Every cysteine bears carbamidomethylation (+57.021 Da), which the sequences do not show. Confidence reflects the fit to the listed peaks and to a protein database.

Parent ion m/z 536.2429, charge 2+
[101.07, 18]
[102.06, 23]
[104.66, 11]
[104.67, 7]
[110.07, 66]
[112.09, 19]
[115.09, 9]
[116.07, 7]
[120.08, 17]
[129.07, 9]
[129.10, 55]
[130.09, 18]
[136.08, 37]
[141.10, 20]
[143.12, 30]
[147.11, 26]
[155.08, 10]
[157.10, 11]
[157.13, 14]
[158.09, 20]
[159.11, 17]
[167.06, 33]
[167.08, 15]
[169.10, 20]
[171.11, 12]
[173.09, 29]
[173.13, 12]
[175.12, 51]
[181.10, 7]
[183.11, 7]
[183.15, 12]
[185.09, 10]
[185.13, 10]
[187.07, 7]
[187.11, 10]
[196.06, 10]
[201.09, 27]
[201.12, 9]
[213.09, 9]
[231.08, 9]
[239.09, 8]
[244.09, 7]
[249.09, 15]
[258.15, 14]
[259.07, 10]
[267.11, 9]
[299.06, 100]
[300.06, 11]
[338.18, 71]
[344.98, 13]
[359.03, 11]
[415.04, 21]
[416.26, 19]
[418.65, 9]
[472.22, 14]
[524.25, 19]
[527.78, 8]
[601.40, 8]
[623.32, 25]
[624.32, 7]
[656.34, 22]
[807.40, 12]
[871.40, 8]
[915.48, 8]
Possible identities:
- AETM(ox)VADYR (prob. 0.99)
Chemical formula: C44H70N12O17S | Theoretical neutral mass: 1070.4703 Da | Intensity explained: 27% | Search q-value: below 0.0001 | From protein: FCD domain protein (L490_1287, A0ABR4R8I8) | Residues: 175-183 | Neutral mass: 1070.471 Da
Identified fragments: 338.18 -> y2, 175.12 -> y1, 136.08 -> imm. Y, 173.09 -> a2, 201.09 -> b2, 102.06 -> imm. E, 158.09 -> y1-NH3, 112.09 -> imm. R-NH3, 524.25 -> y4, 807.40 -> y7-CH4SO, 871.40 -> y7

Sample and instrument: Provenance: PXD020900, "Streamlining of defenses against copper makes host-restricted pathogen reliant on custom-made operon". The analysed material came from Bordetella bronchiseptica. For digestion, trypsin was used. Tandem mass spectra were obtained on Q Exactive.